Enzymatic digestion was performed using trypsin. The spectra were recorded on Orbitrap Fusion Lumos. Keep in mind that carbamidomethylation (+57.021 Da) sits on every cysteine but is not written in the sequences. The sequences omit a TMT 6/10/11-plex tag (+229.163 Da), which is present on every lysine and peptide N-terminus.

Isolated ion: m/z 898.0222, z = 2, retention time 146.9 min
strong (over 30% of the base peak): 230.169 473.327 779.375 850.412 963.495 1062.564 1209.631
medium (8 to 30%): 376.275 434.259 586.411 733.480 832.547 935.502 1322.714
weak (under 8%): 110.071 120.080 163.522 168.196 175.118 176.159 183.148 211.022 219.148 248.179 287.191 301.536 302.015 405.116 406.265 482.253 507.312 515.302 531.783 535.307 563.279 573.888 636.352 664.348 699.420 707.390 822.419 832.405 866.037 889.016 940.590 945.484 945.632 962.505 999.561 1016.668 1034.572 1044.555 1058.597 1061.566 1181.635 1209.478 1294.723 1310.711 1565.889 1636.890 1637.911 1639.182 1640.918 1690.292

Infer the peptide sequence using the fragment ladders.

The neutral mass is 1794.030 Da for the 2+ precursor at m/z 898.0222.

From the C-terminus, the y series, with water plus one proton (19.018) as its origin:
y1 376.275: +357.257 = K(+229.16)
y2 473.327: +97.052 = P
y3 586.411: +113.084 = L/I
y4 733.480: +147.069 = F
y5 832.547: +99.067 = V
y6 945.632: +113.085 = L/I
y7 1016.668: +71.036 = A
Beyond the last y ion, up to the whole peptide (MH+): 778.37 = a gap, not read here

For the b series, read from the N-terminus and start from a proton (1.007):
b1 287.191: +286.184 = G with the terminal +229.16
b2 434.259: +147.068 = F
b3 535.307: +101.048 = T
b4 664.348: +129.041 = E
b5 779.375: +115.027 = D
b6 850.412: +71.037 = A
b7 963.495: +113.083 = L/I
b8 1062.564: +99.069 = V
b9 1209.631: +147.067 = F
b10 1322.714: +113.083 = L/I
Step from the last b ion to MH+ less water: 454.31 = a gap, perhaps K(+229.16) + P

Matched peptide: GFTEDAIVFLPK. Calculated mass: 1794.033 Da. The mass differences alone cannot distinguish L from I.

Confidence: 99%
Peak identities: 120.080 -> immonium F | 230.169 -> whole tag | 287.191 -> b1 | 376.275 -> y1 | 406.265 -> a2 | 434.259 -> b2 | 473.327 -> y2 | 507.312 -> a3 | 535.307 -> b3 | 586.411 -> y3 | 636.352 -> a4 | 664.348 -> b4 | 733.480 -> y4 | 779.375 -> b5 | 822.419 -> a6 | 832.405 -> b6-H2O | 832.547 -> y5 | 850.412 -> b6 | 889.016 -> prec-H2O^2 | 935.502 -> a7 | 945.484 -> b7-H2O | 945.632 -> y6 | 963.495 -> b7 | 1016.668 -> y7 | 1034.572 -> a8 | 1044.555 -> b8-H2O | 1062.564 -> b8 | 1181.635 -> a9 | 1209.631 -> b9 | 1294.723 -> a10 | 1322.714 -> b10